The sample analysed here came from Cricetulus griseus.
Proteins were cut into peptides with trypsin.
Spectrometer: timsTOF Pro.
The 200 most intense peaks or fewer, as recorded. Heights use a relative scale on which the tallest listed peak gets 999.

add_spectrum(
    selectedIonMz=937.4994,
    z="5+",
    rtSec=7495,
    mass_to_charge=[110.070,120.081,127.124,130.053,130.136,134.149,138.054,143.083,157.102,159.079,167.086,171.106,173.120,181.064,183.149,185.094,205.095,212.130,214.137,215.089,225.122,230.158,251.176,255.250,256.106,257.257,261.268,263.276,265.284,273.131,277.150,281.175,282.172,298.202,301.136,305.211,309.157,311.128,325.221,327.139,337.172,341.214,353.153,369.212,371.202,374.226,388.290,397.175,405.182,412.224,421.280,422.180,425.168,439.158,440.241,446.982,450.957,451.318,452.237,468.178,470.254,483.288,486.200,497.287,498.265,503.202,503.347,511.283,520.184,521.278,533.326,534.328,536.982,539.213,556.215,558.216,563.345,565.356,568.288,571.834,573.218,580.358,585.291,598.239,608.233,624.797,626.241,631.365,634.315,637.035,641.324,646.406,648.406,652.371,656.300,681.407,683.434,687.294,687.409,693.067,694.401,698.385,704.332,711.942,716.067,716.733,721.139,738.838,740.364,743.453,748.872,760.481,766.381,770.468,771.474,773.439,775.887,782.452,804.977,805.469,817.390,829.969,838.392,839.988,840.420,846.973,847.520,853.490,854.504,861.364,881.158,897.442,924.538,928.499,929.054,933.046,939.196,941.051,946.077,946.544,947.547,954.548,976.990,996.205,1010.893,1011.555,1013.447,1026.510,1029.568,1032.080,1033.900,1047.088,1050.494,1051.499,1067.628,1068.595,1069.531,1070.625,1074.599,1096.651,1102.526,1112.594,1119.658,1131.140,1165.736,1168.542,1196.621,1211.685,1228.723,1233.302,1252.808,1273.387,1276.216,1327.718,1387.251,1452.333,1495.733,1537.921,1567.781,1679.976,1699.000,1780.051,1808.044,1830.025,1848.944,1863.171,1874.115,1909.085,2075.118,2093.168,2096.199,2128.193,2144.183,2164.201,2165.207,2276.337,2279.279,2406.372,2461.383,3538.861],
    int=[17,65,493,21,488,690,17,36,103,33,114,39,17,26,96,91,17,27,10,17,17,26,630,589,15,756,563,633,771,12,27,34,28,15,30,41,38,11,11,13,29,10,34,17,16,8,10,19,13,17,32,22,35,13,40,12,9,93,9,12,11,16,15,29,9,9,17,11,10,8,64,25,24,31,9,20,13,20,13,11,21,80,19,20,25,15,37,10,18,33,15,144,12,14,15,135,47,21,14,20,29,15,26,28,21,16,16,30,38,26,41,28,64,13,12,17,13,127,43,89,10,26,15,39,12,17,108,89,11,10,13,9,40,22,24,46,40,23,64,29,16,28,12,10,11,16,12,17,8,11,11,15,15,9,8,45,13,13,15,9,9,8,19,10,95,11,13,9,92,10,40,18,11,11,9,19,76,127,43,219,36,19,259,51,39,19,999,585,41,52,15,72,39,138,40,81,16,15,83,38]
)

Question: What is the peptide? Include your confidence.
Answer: (+304.21)-TLDK(+304.21)VSLGDAAQTPSALQGSQASPLAAPDASDSAATTEK(+304.21)
Conf.: 99%

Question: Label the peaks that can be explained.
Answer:
  127.124 reporter ion
  130.136 reporter ion
  134.149 reporter ion
  282.172 y2-NH3++
  305.211 intact tag
  341.214 y3++
  369.212 internal-PSAL
  451.318 y1+
  497.287 y7-H2O++
  563.345 y2-NH3+
  580.358 y2+
  634.315 y10-NH3++
  681.407 y3+
  683.434 b7++
  711.942 b8++
  740.364 y12-NH3++
  748.872 y12++
  760.481 internal-LDK(+304.21)V
  775.887 y13-NH3++
  782.452 y4+
  804.977 b10++
  853.490 y5+
  924.538 y6+
  946.544 b13-NH3++
  1011.555 y7+
  1047.088 b15++
  1165.736 b5+
  1537.921 b9+
  1567.781 y13+
  1679.976 b11+
  1780.051 a12+
  1808.044 b12+
  1848.944 y16+
  1909.085 b13+
  2093.168 b15+
  2164.201 b16+
  2165.207 b16+ isotope